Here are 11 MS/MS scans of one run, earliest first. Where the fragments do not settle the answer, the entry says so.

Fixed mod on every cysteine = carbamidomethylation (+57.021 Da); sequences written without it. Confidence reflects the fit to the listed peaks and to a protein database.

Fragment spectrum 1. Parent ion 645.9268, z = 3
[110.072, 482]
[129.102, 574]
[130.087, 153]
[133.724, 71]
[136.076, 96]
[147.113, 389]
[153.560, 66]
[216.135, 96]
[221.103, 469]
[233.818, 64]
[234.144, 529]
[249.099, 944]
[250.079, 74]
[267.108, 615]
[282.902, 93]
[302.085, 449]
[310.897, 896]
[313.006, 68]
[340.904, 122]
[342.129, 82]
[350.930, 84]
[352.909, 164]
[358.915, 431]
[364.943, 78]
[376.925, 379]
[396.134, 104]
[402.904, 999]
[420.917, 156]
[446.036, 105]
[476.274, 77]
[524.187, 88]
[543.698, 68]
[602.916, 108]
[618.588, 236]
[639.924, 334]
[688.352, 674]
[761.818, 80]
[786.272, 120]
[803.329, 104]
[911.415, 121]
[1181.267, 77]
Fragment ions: 110.072 Imm-H, 129.102 y1-H2O, 130.087 y1-NH3, 136.076 Imm-Y, 147.113 y1, 216.135 y2-H2O, 234.144 y2, 249.099 b2-H2O, 267.108 b2, 342.129 int(PDE), 396.134 b3-H2O, 476.274 y4, 524.187 b4-H2O, 602.916 y14+++, 639.924 precursor-H2O+++, 688.352 y6, 761.818 y12++, 786.272 b12-H2O++
Likeliest peptide: EHM[+15.9949]QYCMDHPDEISK
Est. probability: 80%
Next best: EHMQYCM[+15.9949]DHPDEISK, probability 10%
The site of the modification is ambiguous.

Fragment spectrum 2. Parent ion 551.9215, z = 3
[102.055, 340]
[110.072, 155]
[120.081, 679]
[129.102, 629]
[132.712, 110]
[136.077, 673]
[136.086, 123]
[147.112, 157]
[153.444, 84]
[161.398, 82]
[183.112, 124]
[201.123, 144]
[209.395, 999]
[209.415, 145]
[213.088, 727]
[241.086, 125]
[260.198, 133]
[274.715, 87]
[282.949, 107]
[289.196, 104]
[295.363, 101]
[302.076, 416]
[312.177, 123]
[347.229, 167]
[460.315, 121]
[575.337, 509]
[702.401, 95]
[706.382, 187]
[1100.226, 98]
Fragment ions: 102.055 Imm-E, 129.102 y1-H2O, 147.112 y1, 260.198 y2, 347.229 y3, 460.315 y4, 575.337 y5, 706.382 y6
Likeliest peptide: SKEEEEDTMDLSIK
Est. probability: 90%
Next best: -

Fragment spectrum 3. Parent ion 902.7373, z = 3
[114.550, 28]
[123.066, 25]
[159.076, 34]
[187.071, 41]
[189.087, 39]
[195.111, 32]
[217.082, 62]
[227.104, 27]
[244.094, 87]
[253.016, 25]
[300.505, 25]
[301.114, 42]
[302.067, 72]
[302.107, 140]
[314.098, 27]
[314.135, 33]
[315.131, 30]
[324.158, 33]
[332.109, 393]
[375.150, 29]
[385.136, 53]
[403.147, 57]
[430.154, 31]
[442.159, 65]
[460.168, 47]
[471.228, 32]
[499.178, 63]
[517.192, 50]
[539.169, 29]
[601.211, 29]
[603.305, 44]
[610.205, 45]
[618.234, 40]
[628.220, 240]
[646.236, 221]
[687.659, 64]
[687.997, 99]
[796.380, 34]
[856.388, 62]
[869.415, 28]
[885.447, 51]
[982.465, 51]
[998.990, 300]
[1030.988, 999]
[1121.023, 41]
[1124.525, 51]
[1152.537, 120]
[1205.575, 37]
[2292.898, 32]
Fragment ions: 159.076 int(DA-CO), 187.071 int(DA), 189.087 a2, 195.111 int(PP), 217.082 b2, 227.104 int(EP), 244.094 int(DAG), 301.114 int(DAGG), 314.098 b3-H2O, 315.131 int(AGGE), 324.158 int(EPP), 332.109 b3, 375.150 a4, 385.136 b4-H2O, 403.147 b4, 442.159 b5-H2O, 460.168 b5, 471.228 int(PPEF), 499.178 b6-H2O, 517.192 b6, 603.305 y11++, 618.234 a7, 628.220 b7-H2O, 646.236 b7, 869.415 y17++, 982.465 y19++, 998.990 y20-CH4SO++, 1030.988 y20++, 1152.537 y23++
Likeliest peptide: TDDAGGEPPEFGAAADGDADRNM[+15.9949]ILGK
Est. probability: 90%
Next best: -

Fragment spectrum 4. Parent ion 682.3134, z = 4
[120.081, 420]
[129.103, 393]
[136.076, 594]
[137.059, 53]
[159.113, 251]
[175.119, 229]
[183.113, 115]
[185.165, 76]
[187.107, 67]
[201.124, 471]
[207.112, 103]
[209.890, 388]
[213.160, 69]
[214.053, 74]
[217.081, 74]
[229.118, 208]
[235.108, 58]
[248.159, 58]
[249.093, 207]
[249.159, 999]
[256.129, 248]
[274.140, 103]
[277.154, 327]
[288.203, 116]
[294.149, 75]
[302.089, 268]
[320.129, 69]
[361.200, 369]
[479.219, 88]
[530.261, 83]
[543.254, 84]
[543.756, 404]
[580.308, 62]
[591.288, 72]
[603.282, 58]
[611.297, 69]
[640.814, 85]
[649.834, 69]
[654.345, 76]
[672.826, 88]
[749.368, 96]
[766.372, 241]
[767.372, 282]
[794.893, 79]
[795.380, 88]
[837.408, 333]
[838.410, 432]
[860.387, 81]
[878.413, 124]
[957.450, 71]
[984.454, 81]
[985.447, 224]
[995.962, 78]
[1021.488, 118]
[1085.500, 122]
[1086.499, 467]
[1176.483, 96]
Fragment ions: 120.081 Imm-F, 136.076 Imm-Y, 175.119 y1, 201.124 a2, 229.118 b2, 256.129 int(PSA), 361.200 y2, 479.219 y8++, 530.261 y13+++, 794.893 y13++, 860.387 y7, 957.450 y8, 995.962 y17++
Likeliest peptide: EVFSCLDTADPDYKKPPSAEDWR
Est. probability: 90%
Next best: -

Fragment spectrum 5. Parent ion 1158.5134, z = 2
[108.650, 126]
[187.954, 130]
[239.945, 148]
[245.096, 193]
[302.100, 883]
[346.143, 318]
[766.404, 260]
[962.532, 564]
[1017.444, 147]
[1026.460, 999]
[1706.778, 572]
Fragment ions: 245.096 int(PM[+15.9949]), 302.100 int(DGE), 346.143 int(TPM[+15.9949]), 766.404 y6, 962.532 y8, 1017.444 y18-H2O++, 1026.460 y18++, 1706.778 y15
Likeliest peptide: YTPM[+15.9949]TPDGECGEPVYVLSER
Est. probability: 60%
Next best: -

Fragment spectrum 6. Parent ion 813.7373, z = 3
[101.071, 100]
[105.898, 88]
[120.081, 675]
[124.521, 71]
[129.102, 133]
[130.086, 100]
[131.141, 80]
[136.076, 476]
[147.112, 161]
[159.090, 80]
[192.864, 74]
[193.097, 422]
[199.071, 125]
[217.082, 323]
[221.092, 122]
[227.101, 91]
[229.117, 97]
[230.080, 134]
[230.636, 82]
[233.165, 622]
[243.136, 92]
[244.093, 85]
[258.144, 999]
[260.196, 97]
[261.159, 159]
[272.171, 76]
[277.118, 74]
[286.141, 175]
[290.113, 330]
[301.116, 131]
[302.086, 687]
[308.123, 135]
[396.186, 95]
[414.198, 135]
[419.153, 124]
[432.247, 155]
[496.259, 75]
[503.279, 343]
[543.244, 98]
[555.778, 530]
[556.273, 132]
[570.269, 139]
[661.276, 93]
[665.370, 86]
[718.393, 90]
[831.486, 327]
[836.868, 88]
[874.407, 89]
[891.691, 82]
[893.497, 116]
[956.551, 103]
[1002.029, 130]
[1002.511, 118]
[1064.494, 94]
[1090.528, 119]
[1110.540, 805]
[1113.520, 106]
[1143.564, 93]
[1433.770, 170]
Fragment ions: 129.102 y1-H2O, 130.086 y1-NH3, 136.076 Imm-Y, 147.112 y1, 193.097 a2, 221.092 b2, 286.141 int(PST), 290.113 b3-H2O, 308.123 b3, 419.153 b4-H2O, 432.247 y4, 555.778 y10++, 1002.029 y18++, 1110.540 y10, 1433.770 y13
Likeliest peptide: GYSEPTLEEPLLPEDVTHPSTK
Est. probability: 90%
Next best: -

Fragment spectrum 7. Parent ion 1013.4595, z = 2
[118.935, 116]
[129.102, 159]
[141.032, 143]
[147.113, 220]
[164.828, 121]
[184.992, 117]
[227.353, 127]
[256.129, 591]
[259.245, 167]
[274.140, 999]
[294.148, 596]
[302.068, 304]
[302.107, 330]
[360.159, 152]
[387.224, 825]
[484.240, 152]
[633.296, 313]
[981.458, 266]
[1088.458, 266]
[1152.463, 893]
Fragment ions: 129.102 y1-H2O, 147.113 y1, 256.129 b3-H2O, 274.140 b3, 294.148 y2, 360.159 int(LMD), 387.224 b4, 633.296 b6, 981.458 precursor-CH4SO++, 1088.458 y9-CH4SO, 1152.463 y9
Likeliest peptide: SSVLMDIKPWDDETDM[+15.9949]K
Est. probability: 90%
Next best: -

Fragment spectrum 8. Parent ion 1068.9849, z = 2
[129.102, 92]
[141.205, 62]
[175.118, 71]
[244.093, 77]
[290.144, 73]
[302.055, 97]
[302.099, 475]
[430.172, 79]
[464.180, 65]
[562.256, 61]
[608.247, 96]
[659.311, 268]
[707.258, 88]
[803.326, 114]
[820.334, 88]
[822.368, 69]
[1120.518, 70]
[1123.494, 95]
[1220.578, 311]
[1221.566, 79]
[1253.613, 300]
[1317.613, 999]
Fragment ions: 175.118 y1, 244.093 b2, 290.144 y2, 430.172 b4-H2O, 562.256 y9++, 659.311 y11++, 707.258 b7, 803.326 b8-NH3, 820.334 b8, 1123.494 y9, 1220.578 y10, 1253.613 y11-CH4SO, 1317.613 y11
Likeliest peptide: ENFGGSDLPPPPM[+15.9949]YTLDDR
Est. probability: 90%
Next best: -

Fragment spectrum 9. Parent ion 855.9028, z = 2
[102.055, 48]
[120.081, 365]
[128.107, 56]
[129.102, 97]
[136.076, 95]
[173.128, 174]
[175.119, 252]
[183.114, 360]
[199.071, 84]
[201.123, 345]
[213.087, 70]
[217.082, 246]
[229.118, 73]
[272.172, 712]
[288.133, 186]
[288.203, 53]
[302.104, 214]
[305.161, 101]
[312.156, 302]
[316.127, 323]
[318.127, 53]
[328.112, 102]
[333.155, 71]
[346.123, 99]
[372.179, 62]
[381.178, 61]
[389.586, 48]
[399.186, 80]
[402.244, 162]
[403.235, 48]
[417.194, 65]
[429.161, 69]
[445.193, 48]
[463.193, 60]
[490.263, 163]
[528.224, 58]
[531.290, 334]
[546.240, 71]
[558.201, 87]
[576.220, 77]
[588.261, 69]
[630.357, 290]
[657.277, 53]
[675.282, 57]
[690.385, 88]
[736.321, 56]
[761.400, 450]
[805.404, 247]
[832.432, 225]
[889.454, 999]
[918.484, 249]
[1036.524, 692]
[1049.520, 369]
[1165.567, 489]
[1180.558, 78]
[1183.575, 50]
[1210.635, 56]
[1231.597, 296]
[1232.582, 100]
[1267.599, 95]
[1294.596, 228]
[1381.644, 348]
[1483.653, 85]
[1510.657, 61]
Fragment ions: 102.055 Imm-E, 120.081 Imm-F, 173.128 a2, 175.119 y1, 183.114 b2-H2O, 199.071 int(ES-H2O), 201.123 b2, 217.082 int(ES), 229.118 int(VE), 288.203 y2, 312.156 b3-H2O, 318.127 int(TES), 328.112 int(ESE-H2O), 346.123 int(ESE), 399.186 b4-H2O, 402.244 y3, 417.194 b4, 528.224 b5-H2O, 531.290 y4, 546.240 b5, 630.357 y5, 657.277 b6-H2O, 675.282 b6, 761.400 y6, 832.432 y7, 889.454 y8, 1036.524 y9, 1165.567 y10, 1294.596 y11, 1381.644 y12
Likeliest peptide: VTESEEFGAMVENLR
Est. probability: 99%
Next best: -

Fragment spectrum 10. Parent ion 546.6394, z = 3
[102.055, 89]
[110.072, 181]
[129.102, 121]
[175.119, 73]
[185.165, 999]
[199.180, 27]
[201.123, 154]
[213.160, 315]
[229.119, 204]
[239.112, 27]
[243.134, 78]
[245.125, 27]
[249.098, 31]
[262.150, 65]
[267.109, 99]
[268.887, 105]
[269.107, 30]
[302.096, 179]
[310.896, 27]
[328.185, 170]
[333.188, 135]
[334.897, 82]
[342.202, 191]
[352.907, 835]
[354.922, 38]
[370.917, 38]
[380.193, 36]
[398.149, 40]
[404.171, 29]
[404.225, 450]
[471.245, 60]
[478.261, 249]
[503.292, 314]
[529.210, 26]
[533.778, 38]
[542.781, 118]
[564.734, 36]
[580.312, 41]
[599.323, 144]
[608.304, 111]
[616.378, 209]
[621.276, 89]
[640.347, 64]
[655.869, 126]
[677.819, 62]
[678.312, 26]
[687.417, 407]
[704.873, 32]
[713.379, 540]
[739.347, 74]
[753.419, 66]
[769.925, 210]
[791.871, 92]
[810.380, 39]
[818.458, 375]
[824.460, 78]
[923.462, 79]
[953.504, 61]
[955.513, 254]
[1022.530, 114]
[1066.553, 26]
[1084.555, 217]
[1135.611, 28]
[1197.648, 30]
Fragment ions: 102.055 Imm-E, 110.072 Imm-H, 175.119 y1, 185.165 a2, 201.123 int(LD-CO), 213.160 b2, 229.119 int(LD), 239.112 int(EH-CO), 243.134 int(IE), 245.125 y2-NH3, 249.098 int(EH-H2O), 262.150 y2, 267.109 int(EH), 269.107 int(HM), 328.185 b3, 333.188 y3, 342.202 int(LDL), 380.193 int(IEH), 398.149 int(EHM), 404.225 y4, 471.245 int(DLIE), 478.261 y9++, 503.292 y5, 533.778 y10-H2O++, 542.781 y10++, 599.323 y11++, 616.378 y6, 655.869 y12++, 687.417 y7, 704.873 y13-NH3++, 713.379 y13++, 769.925 y14++, 818.458 y8, 955.513 y9, 1022.530 b9, 1066.553 y10-H2O, 1084.555 y10, 1135.611 b10, 1197.648 y11
Likeliest peptide: VLDLIEHMALVAASR
Est. probability: 99%
Next best: -

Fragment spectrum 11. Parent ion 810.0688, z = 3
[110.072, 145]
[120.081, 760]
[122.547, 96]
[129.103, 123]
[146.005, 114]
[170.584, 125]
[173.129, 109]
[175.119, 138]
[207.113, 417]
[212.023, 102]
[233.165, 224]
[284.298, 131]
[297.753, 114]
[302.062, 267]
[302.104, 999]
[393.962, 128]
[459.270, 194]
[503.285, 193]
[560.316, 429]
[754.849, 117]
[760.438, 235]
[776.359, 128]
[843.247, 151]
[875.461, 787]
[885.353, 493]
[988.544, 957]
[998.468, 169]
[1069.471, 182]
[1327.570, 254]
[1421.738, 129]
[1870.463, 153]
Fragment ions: 110.072 Imm-H, 175.119 y1, 459.270 y4, 560.316 y5, 760.438 y7, 875.461 y8, 885.353 b8, 988.544 y9, 1069.471 b10, 1327.570 b13
Likeliest peptide: HSTSIEDDLANSGILDSLTNGLR
Est. probability: 90%
Next best: -

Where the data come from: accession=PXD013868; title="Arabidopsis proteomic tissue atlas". Organism of origin: Arabidopsis thaliana. Experimental condition: strain: Columbia-0; genotype: wild type. Peptides were produced with trypsin as the protease. For these measurements the instrument was Q Exactive HF and fragmentation was done by HCD.